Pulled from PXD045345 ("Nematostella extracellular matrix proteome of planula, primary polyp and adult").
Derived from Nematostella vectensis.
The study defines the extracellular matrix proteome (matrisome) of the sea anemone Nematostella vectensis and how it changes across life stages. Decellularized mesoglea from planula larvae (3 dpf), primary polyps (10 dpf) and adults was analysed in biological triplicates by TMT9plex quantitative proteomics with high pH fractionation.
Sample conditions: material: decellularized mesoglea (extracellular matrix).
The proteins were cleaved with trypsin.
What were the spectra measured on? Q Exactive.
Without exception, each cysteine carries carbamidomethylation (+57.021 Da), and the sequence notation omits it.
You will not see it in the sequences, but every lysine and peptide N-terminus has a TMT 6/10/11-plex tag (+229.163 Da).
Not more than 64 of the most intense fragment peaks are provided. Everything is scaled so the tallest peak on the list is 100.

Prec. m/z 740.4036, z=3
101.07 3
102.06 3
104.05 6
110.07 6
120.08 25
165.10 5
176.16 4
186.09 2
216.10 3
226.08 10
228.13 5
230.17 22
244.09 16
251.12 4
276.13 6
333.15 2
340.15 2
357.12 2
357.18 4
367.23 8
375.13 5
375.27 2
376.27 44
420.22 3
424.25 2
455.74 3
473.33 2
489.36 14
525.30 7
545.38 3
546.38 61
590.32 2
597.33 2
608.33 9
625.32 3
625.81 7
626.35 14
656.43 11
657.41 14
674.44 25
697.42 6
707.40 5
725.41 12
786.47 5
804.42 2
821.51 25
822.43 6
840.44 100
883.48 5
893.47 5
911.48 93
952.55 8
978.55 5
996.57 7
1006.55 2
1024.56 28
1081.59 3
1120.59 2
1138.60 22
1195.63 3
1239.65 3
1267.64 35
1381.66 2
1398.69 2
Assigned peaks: y1 376.27; y2 489.36; y3 546.38; y4 674.44; y5 821.51; y6 952.55; y7 1081.59; y8 1195.63; b1 367.23; b2 424.25; b3 525.30; b4 626.35; b5 725.41; b6 840.44; b7 911.48; b8 1024.56; b9 1138.60; b10 1267.64; b11 1398.69; y4-H2O 656.43; y4-NH3 657.41; b4-H2O 608.33; b5-H2O 707.40; b6-H2O 822.43; b7-H2O 893.47; b8-H2O 1006.55; b9-H2O 1120.59; b10-H2O^2 625.32; b10-NH3^2 625.81; b11-NH3 1381.66; a5 697.42; a7 883.48; a8 996.57; a10 1239.65; int(QG) 186.09; int(NE-CO) 216.10; int(NE-H2O) 226.08; int(LN) 228.13; int(NE) 244.09; int(FQ) 276.13; int(FQG) 333.15; int(NEM-H2O) 357.12; int(LNE) 357.18; int(NEM) 375.13; Q immonium 101.07; E immonium 102.06; M immonium 104.05; H immonium 110.07; F immonium 120.08; intact tag 230.17
Ranked matches: {"HGTTVDALNEMFQGLK": "99%"}
Modified residues: only the fixed ones
Elemental formula: C92[13C]8H161N23[15N]2O29S
Monoisotopic mass: 2218.1822 Da
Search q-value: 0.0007
Measured neutral mass: 2218.189 Da
Order taken from the database: none